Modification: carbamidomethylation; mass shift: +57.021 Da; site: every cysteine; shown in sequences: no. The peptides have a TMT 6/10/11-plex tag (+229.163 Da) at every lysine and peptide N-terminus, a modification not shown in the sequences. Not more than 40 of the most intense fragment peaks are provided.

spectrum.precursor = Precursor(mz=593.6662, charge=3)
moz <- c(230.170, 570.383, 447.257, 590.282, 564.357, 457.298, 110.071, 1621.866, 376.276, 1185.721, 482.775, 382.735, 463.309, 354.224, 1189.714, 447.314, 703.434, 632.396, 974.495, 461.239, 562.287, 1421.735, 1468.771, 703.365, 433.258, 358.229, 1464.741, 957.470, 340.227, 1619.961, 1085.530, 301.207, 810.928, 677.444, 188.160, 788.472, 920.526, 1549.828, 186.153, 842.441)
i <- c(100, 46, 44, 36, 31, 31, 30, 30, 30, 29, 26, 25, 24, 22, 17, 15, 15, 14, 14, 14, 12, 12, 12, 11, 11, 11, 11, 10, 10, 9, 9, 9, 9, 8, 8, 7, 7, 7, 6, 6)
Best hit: ACEIRDQITSK (prob. 0.99)
Mass error: +0.3 ppm
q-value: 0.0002
Species: Homo sapiens
Residues whose order the peaks leave open: none
Matched peaks:
- y1+ +K, 376.28
- y2+ +S, 463.31
- y3+ +T, 564.36
- y4+ +I, 677.44
- y6+ +DQ, 920.53
- y8+ +IR, 1189.71
- b1+ +A, 301.21
- b2+ +C, 461.24
- b3+ +E, 590.28
- b4+ +I, 703.37
- b6+ +RD, 974.50
- y5-NH3+, 788.47
- b5-NH3+, 842.44
- b6-NH3+, 957.47
- b7-NH3+, 1085.53
- a3+, 562.29
- whole tag, 230.17

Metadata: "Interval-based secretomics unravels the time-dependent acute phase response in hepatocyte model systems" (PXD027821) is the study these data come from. This sample is of Homo sapiens origin. Recorded for this sample: material: secretome (cell culture supernatant). enzyme=trypsin. Measured on Q Exactive.